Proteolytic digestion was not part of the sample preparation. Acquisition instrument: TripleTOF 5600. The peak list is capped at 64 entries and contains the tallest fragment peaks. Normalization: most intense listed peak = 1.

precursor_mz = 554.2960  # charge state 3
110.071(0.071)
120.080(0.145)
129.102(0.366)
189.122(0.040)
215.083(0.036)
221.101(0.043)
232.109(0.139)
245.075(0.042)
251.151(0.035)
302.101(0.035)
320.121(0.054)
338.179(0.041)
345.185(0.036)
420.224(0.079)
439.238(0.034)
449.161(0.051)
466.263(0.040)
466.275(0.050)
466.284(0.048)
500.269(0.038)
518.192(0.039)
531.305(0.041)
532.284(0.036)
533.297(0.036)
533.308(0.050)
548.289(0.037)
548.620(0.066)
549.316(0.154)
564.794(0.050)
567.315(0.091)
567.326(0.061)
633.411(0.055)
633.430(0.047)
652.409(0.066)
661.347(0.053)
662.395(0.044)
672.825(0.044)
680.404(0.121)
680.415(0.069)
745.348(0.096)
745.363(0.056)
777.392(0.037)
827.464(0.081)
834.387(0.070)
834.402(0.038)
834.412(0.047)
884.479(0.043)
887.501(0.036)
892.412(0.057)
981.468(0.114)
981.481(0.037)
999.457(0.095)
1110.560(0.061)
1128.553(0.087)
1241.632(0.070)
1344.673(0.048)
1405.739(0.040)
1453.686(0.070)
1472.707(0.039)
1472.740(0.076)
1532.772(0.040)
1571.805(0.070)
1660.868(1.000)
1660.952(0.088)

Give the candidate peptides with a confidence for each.
KSLHTLFGDELCKVA - 0.99

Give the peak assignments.
1660.868 p; 549.316 b5-H2O; 120.080 Imm-F; 680.404 b6; 981.468 y9; 1128.553 b10; 827.464 b7; 420.224 y4; 1472.740 b13; 110.071 Imm-H; 1241.632 b11; 1571.805 b14; 652.409 a6; 548.620 p-NH3+++; 1110.560 b10-H2O; 567.326 b5; 320.121 internal-FGD; 449.161 internal-FGDE; 466.275 b4; 564.794 b10++; 533.308 y5; 1344.673 b12; 662.395 b6-H2O; 672.825 b12++; 884.479 b8; 338.179 internal-SLH; 189.122 y2; 1532.772 y14; 834.402 y8; 500.269 b9++; 548.289 p-H2O+++; 777.392 y7

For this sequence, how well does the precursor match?
The m/z should be 554.2958 in theory, so the error is +0.4 ppm.